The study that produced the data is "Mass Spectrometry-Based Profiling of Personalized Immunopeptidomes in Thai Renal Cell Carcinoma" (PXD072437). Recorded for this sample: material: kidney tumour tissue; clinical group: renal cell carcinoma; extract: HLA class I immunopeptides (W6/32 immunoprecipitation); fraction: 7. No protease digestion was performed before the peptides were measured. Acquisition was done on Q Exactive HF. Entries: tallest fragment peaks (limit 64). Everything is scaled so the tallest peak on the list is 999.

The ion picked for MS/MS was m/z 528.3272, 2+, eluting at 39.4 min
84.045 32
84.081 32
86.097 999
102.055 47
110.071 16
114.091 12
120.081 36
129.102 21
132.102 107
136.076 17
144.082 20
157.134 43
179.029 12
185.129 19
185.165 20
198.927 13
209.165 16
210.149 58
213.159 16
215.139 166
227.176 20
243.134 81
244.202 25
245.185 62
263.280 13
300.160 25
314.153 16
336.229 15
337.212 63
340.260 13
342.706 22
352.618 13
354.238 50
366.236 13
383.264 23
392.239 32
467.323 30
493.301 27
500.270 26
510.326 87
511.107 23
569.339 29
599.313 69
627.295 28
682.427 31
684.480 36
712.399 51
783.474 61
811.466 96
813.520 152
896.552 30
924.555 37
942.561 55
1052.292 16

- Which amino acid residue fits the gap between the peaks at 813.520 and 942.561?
  Gap 129.041: glutamate (E), residue mass 129.043.

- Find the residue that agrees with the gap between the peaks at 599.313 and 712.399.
  The gap comes to 113.086. The residue that fits is leucine or isoleucine (L/I), residue mass 113.084.

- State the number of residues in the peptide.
  9 residues in total.

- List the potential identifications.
  LEEARLVLL
Estimated confidence: 0.99

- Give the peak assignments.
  {"84.045": "Imm-E-H2O", "86.097": "Imm-L/I", "102.055": "Imm-E", "114.091": "y1-H2O", "132.102": "y1", "185.165": "int LV-CO", "213.159": "int LV", "215.139": "a2", "227.176": "y2-H2O", "243.134": "b2", "245.185": "y2", "300.160": "b5(2+)", "599.313": "b5", "684.480": "y6", "712.399": "b6", "783.474": "a7", "811.466": "b7", "813.520": "y7", "896.552": "a8", "924.555": "b8", "942.561": "y8"}

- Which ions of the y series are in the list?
  y1, y2, y6, y7 and y8.

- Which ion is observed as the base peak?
  Ion Imm-L/I is the peak at m/z 86.097: the immonium ion of leucine or isoleucine.

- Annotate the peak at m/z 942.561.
  At m/z 942.561 the ion is y8, which denotes the last 8 residues (EEARLVLL), charge 1+.

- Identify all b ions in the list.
  b2, b5, b6, b7 and b8.